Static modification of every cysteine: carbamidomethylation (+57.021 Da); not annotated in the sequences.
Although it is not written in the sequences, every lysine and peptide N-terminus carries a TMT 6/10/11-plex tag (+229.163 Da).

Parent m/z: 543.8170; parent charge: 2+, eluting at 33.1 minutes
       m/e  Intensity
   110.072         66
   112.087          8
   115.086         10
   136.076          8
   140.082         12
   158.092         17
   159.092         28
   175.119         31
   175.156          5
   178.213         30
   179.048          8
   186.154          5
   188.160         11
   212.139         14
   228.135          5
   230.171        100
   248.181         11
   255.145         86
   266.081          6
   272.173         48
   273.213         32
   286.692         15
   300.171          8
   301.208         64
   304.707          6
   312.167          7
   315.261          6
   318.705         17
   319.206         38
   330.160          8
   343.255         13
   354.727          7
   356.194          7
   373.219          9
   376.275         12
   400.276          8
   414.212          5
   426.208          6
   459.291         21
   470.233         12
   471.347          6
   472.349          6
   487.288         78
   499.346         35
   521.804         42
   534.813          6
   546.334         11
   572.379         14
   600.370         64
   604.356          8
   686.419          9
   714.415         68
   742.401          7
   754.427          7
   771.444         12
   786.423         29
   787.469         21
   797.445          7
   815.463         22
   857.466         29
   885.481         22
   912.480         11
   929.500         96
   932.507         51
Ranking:
#1 AWINTPR (very strong, 99%)
PTMs: only the fixed ones | Formula: C47[13C]4H80N13[15N]O12 | Theoretical neutral mass: 1085.6185 Da | Error: +0.9 ppm | Peptide ends: one end was not made by the enzyme | Residues whose order the peaks leave open: none
Peak annotations:
mz,ion
230.171,cleaved tag
255.145,y2-17
487.288,b2
714.415,b4
301.208,b1
600.370,b3
272.173,y2
273.213,a1
175.119,y1
786.423,y6
159.092,Imm-W
815.463,b5
459.291,a2
787.469,a5
158.092,y1-17
572.379,a3
470.233,y4-17
686.419,a4
373.219,y3
300.171,int. WI
112.087,Imm-R-17
356.194,y3-17
797.445,b5-18
534.813,precursor-18^2
414.212,int. WIN
228.135,int. IN

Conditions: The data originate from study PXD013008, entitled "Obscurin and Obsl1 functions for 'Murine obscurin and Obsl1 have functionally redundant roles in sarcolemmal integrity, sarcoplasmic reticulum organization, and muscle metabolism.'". The sample was obtained from Mus musculus. Conditions of this sample: run type: fraction series; material: soleus muscle. The peptides result from digestion with trypsin. Fragmentation was carried out by HCD, with LTQ Orbitrap Elite as the instrument.